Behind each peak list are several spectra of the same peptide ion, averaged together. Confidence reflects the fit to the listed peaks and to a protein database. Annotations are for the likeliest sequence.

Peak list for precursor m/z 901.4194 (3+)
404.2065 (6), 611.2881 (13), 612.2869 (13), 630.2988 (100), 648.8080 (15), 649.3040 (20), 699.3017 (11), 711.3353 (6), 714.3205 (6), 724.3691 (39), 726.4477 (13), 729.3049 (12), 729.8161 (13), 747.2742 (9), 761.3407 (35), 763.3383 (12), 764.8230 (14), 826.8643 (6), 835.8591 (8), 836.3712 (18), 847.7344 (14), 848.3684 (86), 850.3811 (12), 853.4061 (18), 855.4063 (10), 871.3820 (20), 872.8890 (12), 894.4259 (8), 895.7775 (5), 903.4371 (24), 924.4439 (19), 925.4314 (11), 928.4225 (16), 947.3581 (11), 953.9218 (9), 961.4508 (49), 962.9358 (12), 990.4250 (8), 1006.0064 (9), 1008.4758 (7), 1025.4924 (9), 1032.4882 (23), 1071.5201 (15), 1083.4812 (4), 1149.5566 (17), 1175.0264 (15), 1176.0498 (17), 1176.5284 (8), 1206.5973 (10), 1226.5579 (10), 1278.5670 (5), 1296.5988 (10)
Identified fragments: 404.21 is y3, 611.29 is b5, 612.29 is y5-H2O, 630.30 is y5, 711.34 is internal PWNIEA, 724.37 is b6, 761.34 is y6, 836.37 is b7-NH3, 848.37 is y7, 853.41 is b7, 924.44 is b8, 961.45 is y8, 1008.48 is b9-NH3, 1025.49 is b9, 1032.49 is y9, 1296.60 is b12
Candidate: VNPWNIEATAEAMNEAISMPEQEK
Reliability: very high
Other possibilities: n/a
Monoisotopic mass: 2701.2364 Da | Backbone bonds with an ion: 12 of 23 | Order not shown by the fragments: V1-N5, A10-A12, M13-E15, P20-E21, Q22-K24

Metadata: The origin of the sample is Zea mays. Precursor fragmentation: CID.